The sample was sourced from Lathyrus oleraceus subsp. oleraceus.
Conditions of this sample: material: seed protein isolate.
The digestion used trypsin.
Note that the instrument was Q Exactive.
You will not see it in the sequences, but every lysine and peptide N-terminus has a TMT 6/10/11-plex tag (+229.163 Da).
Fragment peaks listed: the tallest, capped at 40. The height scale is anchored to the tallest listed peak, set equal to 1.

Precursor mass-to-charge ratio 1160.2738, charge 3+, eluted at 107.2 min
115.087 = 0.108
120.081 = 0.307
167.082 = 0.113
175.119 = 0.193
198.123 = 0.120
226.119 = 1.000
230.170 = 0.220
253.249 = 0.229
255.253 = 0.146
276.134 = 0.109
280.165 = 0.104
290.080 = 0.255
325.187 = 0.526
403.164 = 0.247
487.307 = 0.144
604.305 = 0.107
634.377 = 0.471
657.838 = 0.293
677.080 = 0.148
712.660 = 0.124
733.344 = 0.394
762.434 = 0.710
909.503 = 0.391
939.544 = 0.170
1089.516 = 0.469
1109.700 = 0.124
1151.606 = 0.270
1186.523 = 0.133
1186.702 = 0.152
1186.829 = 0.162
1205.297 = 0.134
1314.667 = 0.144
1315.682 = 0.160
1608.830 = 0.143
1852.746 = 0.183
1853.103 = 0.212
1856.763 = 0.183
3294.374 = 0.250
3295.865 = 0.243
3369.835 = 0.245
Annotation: y1+ = 175.119, y5+ = 604.305, y6+ = 733.344, y10+ = 1089.516, b3+ = 487.307, b4+ = 634.377, b5+ = 762.434, b6+ = 909.503, b8+ = 1151.606, b9+ = 1314.667, y11-H2O+ = 1186.523, internal PQV = 325.187, imm(F) = 120.081, intact tag = 230.170
Proposed peptide: SLGFQFQNYLPQVLPSILDGLADENESVR
Confidence: probable, 90%
Other candidates: -
Modified residues: only the fixed ones | Molecular formula: C154[13C]4H245N38[15N]O49 | Monoisotopic mass: 3477.7983 Da | Intensity explained: 46% | Bonds covered: 10 of 28 | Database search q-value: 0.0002 | Species: Pisum sativum | Observed mass: 3477.800 Da